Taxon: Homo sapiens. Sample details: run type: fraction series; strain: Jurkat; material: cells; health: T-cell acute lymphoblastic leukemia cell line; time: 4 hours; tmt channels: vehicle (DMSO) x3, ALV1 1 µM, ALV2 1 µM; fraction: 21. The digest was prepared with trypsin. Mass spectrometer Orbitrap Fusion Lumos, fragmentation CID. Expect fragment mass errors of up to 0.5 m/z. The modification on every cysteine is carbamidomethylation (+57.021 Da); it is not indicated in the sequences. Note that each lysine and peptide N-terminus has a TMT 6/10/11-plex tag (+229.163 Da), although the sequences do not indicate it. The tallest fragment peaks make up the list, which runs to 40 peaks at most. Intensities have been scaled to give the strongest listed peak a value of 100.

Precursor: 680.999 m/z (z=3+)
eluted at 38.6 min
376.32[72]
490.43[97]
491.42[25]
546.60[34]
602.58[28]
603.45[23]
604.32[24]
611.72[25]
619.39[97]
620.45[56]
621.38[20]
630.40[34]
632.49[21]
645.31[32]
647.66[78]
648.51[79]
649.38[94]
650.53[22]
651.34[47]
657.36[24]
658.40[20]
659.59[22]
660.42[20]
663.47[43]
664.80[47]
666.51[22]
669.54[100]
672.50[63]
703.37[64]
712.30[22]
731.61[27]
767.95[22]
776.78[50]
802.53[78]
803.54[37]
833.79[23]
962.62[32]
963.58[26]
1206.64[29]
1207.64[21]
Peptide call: ALSETACEDSEENK
How sure: secure
Mods: only the fixed ones; Chemical formula: C77[13C]8H139N19[15N]2O34S; Theoretical neutral mass: 2039.9723 Da; Intensity explained: 44%; Species: Homo sapiens
Ions assigned: 376.32 y(1); 490.43 y(2); 491.42 y(2)+i; 546.60 b(8)^2; 619.39 y(3); 630.40 b(4); 647.66 b(10)^2; 712.30 b(11)^2; 731.61 b(5); 776.78 b(12)^2; 802.53 b(6); 803.54 b(6)+i; 833.79 b(13)^2; 962.62 b(7); 1206.64 b(9); 1207.64 b(9)+i